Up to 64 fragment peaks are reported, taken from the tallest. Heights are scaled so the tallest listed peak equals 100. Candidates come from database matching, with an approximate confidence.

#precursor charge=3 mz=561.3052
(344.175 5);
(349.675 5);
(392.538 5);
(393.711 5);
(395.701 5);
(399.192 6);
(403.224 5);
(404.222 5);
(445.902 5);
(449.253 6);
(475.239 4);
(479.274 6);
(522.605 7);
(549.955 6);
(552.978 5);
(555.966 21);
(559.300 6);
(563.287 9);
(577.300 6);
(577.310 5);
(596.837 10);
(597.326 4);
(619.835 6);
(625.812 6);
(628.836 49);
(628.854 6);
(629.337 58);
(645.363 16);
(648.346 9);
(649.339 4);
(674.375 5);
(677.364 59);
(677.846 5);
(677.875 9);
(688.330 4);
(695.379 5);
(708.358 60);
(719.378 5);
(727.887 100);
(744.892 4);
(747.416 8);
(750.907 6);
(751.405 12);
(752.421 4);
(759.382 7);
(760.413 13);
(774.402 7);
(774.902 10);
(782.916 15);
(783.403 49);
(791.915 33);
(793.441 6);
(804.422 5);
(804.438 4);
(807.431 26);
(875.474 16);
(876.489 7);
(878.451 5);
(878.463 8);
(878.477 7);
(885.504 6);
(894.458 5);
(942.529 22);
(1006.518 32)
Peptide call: VQTPHLGAAVM(+15.99)TEAIK (confident)
Mods: oxidation on M11 | Molecular formula: C73H124N20O23S | Mass error: +4.1 ppm | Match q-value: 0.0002 | Protein: 3-ketoacyl-CoA thiolase (NEF87_001581, A0ABY6HP46) | Species: Candidatus Lokiarchaeum | Residues the ladder does not order: G7-A8, M11-K16
Fragment annotation:
(344.175 5) (none);
(349.675 5) (none);
(392.538 5) (none);
(393.711 5) (b8-H2O^2+);
(395.701 5) (y7-NH3^2+);
(399.192 6) (none);
(403.224 5) (none);
(404.222 5) (y7^2+);
(445.902 5) (none);
(449.253 6) (TPHL internal);
(475.239 4) (none);
(479.274 6) (none);
(522.605 7) (none);
(549.955 6) (none);
(552.978 5) (none);
(555.966 21) (none);
(559.300 6) (none);
(563.287 9) (b5);
(577.300 6) (none);
(577.310 5) (none);
(596.837 10) (y12-CH4SO^2+);
(597.326 4) (none);
(619.835 6) (y12-H2O^2+);
(625.812 6) (none);
(628.836 49) (y12^2+);
(628.854 6) (none);
(629.337 58) (y12^2+ isotope);
(645.363 16) (y13-CH4SO^2+);
(648.346 9) (none);
(649.339 4) (none);
(674.375 5) (none);
(677.364 59) (y13^2+);
(677.846 5) (none);
(677.875 9) (none);
(688.330 4) (none);
(695.379 5) (none);
(708.358 60) (y6);
(719.378 5) (y14-NH3^2+);
(727.887 100) (y14^2+);
(744.892 4) (none);
(747.416 8) (none);
(750.907 6) (none);
(751.405 12) (none);
(752.421 4) (none);
(759.382 7) (b15-H2O^2+);
(760.413 13) (none);
(774.402 7) (none);
(774.902 10) (none);
(782.916 15) (y15-H2O^2+);
(783.403 49) (y15-NH3^2+);
(791.915 33) (y15^2+);
(793.441 6) (none);
(804.422 5) (none);
(804.438 4) (b8);
(807.431 26) (y7);
(875.474 16) (b9);
(876.489 7) (none);
(878.451 5) (none);
(878.463 8) (y8);
(878.477 7) (none);
(885.504 6) (y9-CH4SO);
(894.458 5) (none);
(942.529 22) (y10-CH4SO);
(1006.518 32) (y10)

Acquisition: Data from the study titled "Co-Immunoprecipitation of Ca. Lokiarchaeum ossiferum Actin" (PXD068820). Species of origin: Candidatus Lokiarchaeum ossiferum. Recorded for this sample: material: formaldehyde-crosslinked cell lysate; treatment: IgG beads (control); extract: immunoprecipitation, on-bead digest. Digestion protease: trypsin. Spectra were acquired on timsTOF HT.